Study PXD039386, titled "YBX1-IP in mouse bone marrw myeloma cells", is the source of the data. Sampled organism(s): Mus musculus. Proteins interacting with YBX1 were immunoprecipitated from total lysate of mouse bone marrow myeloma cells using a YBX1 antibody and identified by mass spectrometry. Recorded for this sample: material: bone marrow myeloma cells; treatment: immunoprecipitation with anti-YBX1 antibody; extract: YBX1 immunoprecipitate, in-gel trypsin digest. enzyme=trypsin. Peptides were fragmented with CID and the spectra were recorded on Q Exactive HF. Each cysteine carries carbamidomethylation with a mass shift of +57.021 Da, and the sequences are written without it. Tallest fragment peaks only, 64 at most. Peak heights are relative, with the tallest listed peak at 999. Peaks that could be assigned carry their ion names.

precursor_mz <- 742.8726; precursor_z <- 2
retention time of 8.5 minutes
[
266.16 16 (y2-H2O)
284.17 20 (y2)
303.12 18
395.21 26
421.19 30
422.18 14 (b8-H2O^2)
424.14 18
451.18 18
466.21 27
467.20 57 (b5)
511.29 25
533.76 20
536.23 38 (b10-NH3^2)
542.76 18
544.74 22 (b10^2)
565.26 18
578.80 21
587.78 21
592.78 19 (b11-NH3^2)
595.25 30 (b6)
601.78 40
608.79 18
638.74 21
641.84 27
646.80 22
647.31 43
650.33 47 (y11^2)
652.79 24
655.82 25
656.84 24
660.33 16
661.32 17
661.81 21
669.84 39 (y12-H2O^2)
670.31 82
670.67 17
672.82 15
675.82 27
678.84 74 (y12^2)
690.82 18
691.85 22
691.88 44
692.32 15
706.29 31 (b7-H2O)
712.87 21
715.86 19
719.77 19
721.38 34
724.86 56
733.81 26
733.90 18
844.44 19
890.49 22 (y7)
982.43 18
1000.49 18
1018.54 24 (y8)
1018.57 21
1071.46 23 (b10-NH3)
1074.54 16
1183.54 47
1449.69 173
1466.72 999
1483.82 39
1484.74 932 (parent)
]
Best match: QGSGHQEHINIHK [probable, 90%]
Formula: C62H97N23O20
Monoisotopic mass: 1483.7280 Da
Explained intensity: 38%
Cleavages seen: 6 of 12
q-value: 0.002
From protein: Src substrate cortactin (Cttn, Q60598)
Location: 45-57
Precursor neutral mass: 1483.731 Da
Stretches of unproven order: S3-H5, E7-N10, H12-K13